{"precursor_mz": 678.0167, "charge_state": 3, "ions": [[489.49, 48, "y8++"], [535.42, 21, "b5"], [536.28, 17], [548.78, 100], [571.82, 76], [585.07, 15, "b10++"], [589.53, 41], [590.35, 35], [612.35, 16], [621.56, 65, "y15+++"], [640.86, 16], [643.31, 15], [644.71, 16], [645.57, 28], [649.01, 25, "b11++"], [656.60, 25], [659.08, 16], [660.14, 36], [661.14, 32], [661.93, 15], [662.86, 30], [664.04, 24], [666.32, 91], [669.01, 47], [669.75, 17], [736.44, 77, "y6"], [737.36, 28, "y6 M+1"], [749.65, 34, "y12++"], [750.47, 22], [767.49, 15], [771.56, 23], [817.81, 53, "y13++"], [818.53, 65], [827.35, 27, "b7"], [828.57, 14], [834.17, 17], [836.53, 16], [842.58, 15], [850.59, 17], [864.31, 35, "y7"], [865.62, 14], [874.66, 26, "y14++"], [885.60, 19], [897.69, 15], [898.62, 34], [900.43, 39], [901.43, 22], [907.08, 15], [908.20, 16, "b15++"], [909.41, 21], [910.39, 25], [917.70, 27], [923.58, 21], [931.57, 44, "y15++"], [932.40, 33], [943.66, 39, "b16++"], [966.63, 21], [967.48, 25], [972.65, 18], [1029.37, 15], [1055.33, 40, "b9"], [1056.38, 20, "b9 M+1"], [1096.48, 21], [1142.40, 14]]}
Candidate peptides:
1. VANLHYELDLQFSHFAK (prob. 0.99)
Modified residues: none | Elemental formula: C95H138N24O26 | Mass error: +3.4 ppm | Organism: Bemisia tabaci

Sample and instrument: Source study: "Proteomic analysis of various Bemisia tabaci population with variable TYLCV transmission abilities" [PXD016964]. Sample species: Bemisia tabaci. Digested with trypsin. The mass spectrometer used for acquisition was LTQ Orbitrap Velos. The fragment scans are low resolution (about ±0.5 m/z).